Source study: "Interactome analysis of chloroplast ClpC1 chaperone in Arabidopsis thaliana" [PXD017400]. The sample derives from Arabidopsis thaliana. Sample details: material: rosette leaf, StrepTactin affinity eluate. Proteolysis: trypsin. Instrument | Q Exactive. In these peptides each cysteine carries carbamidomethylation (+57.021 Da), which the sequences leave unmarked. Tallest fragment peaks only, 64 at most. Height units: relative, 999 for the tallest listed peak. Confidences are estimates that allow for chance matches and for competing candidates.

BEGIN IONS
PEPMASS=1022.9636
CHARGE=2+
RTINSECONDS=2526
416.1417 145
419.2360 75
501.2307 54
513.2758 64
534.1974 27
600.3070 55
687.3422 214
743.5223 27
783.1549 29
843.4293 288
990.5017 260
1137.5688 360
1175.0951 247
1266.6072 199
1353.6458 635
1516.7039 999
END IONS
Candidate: NADDIYSEFFGVSSPSGPR
Chance of being right: 0.99
Modified residues: none
Formula: C90H129N23O32
Calculated monoisotopic mass: 2043.9174 Da
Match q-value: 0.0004
Observed mass: 2043.913 Da
Interpreted peaks:
  416.1417 b4
  513.2758 y5
  600.3070 y6
  687.3422 y7
  843.4293 y9
  990.5017 y10
  1137.5688 y11
  1266.6072 y12
  1353.6458 y13
  1516.7039 y14